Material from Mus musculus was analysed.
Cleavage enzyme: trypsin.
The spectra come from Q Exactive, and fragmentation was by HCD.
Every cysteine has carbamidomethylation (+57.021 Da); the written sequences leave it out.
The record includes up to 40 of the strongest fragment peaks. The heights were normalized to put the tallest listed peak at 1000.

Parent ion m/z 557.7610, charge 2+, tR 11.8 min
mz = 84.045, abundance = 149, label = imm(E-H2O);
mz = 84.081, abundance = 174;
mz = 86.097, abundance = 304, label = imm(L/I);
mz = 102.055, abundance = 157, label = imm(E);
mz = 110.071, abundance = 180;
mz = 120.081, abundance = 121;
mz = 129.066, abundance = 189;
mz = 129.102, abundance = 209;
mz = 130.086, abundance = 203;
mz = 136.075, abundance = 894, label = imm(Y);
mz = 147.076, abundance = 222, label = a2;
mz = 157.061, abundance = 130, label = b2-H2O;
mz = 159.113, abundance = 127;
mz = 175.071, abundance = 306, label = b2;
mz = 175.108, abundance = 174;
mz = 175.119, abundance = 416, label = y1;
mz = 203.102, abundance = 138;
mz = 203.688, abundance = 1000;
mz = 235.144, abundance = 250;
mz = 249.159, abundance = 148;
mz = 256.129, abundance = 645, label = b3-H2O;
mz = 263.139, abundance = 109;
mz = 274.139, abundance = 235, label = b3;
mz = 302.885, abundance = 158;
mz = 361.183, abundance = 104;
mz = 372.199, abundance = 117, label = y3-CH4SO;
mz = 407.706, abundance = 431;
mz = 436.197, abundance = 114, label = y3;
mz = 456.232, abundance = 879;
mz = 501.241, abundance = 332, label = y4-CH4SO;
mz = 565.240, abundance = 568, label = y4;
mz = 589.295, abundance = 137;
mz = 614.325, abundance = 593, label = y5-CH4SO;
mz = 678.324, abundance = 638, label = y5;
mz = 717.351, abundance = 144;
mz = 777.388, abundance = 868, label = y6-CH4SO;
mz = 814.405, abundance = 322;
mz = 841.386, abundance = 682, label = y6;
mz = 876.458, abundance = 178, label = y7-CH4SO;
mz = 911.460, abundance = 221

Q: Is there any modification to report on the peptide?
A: Yes: oxidation on M7.

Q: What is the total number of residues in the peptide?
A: Number of residues: 9.

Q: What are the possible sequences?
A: SSVYLEM[+15.9949]NR, probability 0.99

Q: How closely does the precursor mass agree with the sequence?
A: Error -4.5 ppm vs. calculated m/z 557.7635.

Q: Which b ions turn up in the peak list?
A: b2 and b3.